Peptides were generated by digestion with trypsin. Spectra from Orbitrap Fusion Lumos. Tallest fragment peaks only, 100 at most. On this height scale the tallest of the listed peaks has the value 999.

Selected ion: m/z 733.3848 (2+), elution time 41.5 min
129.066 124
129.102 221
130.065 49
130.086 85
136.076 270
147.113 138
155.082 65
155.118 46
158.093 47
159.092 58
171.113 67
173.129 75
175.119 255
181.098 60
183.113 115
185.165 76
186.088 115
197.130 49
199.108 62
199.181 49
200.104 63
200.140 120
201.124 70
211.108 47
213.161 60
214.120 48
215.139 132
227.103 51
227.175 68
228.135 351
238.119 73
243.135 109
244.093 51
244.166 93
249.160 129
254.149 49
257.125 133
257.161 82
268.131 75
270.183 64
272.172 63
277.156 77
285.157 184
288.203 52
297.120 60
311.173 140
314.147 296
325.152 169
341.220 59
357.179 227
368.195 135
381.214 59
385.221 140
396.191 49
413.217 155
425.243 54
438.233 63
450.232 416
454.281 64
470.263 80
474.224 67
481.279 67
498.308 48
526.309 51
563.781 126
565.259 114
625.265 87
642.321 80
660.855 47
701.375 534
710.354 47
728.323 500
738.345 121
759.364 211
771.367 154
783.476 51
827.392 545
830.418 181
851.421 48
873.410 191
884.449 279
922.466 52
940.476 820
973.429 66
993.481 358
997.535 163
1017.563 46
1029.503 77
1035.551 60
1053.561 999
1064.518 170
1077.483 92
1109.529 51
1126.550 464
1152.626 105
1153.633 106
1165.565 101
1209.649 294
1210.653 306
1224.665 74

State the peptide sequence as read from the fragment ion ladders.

The precursor's neutral mass is 1464.755 Da, given m/z 733.3848 and charge 2+.

The y-ion series, read from the C-terminus, with a start of 19.018 (water plus a proton):
y1 175.119: +156.101 = R
y 450.232: +275.113 = a gap, perhaps F + Q, or K + M(+15.99), or M(+15.99) + Q
y 565.259: +115.027 = D
y 728.323: +163.064 = Y
y 827.392: +99.069 = V
y 940.476: +113.084 = L/I
y 1053.561: +113.085 = L/I
y 1152.626: +99.065 = V
y 1209.649: +57.023 = G
MH+ - last y ion: 256.11 = maybe Q + Q

b series | from N-terminus | start H+ (1.007):
b 129.066: +128.059 = a gap, perhaps Q, or A + G
b 257.125: +128.059 = Q
b 314.147: +57.022 = G
b 413.217: +99.070 = V

Reading, N- to C-terminus: <128.059>QGVLLVYD<275.113>R (unresolved stretches are given as masses). Any L could be I.

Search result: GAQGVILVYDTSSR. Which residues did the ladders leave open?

128.059: GA, 128.059 by calculation
275.113: TSS, 275.112 by calculation
Its calculated mass is 1464.757 Da, and the precursor gives 1464.755.

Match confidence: very strong
Assignments:
129.066 → b2
136.076 → imm. Y
158.093 → y1-NH3
175.119 → y1
257.125 → b3
270.183 → internal-GVI
285.157 → internal-QGV
297.120 → b4-NH3
314.147 → b4
385.221 → a5
396.191 → b5-NH3
413.217 → b5
450.232 → y4
565.259 → y5
728.323 → y6
827.392 → y7
922.466 → y8-H2O
940.476 → y8
1035.551 → y9-H2O
1053.561 → y9
1152.626 → y10
1153.633 → y10 M+1
1209.649 → y11
1210.653 → y11 M+1